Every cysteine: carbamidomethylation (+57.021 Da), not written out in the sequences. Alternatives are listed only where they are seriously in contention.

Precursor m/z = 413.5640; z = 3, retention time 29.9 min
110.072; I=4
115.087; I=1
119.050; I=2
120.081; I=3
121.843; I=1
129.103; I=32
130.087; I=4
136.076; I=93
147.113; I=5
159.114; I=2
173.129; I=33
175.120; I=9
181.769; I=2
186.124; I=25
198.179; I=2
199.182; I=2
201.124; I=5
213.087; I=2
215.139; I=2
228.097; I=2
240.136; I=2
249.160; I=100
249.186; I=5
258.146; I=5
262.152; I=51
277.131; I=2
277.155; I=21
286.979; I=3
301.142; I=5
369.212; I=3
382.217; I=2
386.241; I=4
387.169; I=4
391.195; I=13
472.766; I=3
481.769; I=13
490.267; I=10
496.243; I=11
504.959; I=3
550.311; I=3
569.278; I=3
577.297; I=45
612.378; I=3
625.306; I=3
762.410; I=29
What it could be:
1. LYSLGKSVESR [99%]
Elemental formula: C54H91N15O18
Calculated mass: 1237.6667 Da
Precursor mass error: +2.8 ppm
Explained intensity: 80%
Protein's organism: Homo sapiens
Observed mass: 1237.670 Da
Identified fragments:
- 136.08: imm(Y)
- 173.13: int SL-CO
- 175.12: y1+
- 186.12: int GK
- 201.12: int SL
- 240.14: int SLG-H2O
- 249.16: a2+
- 258.15: int SLG
- 262.15: y2+
- 277.16: b2+
- 386.24: int SLGK
- 391.20: y3+
- 472.77: y9-H2O++
- 481.77: y9++
- 490.27: y4+
- 577.30: y5+
- 762.41: y7+

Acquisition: The sample was sourced from Homo sapiens. The protein sample was treated with trypsin for digestion. The peptide ions were fragmented by HCD.